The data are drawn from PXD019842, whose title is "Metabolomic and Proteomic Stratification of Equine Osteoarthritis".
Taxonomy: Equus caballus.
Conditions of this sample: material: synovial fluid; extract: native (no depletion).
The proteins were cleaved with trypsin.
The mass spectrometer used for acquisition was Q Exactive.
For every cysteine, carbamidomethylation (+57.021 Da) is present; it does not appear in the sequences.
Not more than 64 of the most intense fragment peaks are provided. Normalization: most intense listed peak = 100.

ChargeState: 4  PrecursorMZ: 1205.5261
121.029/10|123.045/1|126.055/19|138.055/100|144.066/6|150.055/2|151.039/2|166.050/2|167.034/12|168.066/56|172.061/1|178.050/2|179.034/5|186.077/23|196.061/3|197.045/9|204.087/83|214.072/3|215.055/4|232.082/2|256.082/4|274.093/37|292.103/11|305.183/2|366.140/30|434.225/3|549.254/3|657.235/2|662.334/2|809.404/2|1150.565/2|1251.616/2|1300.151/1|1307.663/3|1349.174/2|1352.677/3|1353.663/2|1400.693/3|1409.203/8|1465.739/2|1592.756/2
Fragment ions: oxonium HexNAc fragment at 138.055, oxonium HexNAc fragment at 144.066, oxonium HexNAc-2H2O at 168.066, oxonium HexNAc-H2O at 186.077, oxonium HexNAc at 204.087, oxonium NeuAc-H2O at 274.093, oxonium NeuAc at 292.103, y3+ at 305.183, oxonium HexHexNAc at 366.140, y4+ at 434.225, y5+ at 549.254, oxonium HexHexNAcNeuAc at 657.235, y6+ at 662.334, y7+ at 809.404, y11+ at 1150.565, y12+ at 1251.616, Y0++ at 1307.663, y13+ at 1352.677, Y1++ at 1409.203, y14+ at 1465.739
Proposed sequence: VLN(+2204.77)HSDNQLQLTTGNGLFIDESAK (0.90)
Molecular formula: C196H316N38O101 | Theoretical neutral mass: 4818.0759 Da | Matched intensity: 81% | Backbone bonds with an ion: 9 of 23 | Stretches of unproven order: V1-Q10, G14-L17, S22-K24